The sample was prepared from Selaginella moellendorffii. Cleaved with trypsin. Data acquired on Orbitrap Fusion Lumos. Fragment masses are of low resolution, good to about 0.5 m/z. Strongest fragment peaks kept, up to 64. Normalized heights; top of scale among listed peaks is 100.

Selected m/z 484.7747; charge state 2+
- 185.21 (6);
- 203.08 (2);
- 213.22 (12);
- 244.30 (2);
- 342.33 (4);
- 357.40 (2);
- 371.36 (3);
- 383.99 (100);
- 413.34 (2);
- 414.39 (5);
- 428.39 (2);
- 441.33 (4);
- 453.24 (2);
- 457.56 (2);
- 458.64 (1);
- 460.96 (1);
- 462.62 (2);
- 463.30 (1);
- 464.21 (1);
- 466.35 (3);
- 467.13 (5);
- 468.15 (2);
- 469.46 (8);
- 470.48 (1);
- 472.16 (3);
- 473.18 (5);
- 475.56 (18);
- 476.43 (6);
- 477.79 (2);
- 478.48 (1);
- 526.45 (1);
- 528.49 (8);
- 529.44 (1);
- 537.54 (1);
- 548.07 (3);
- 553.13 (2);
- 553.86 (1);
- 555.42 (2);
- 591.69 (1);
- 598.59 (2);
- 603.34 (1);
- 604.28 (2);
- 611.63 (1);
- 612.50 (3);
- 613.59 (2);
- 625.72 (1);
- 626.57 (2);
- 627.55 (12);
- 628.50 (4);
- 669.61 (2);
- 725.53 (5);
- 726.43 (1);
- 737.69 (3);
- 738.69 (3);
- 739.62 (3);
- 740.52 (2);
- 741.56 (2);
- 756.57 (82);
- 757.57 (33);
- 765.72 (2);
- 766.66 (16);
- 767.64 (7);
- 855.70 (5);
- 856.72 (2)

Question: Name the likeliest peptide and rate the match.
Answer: {"SDPALQLPK": "99%"}

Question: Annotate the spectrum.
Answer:
  244.30 y2
  357.40 y3
  383.99 y7 2+
  441.33 y8 2+
  466.35 b5-H2O
  475.56 precursor-H2O 2+
  725.53 b7
  726.43 b7 M+1
  766.66 y7
  767.64 y7 M+1

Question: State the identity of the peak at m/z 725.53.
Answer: It is b7 at m/z 725.53: the first 7 residues (SDPALQL), charge 1+.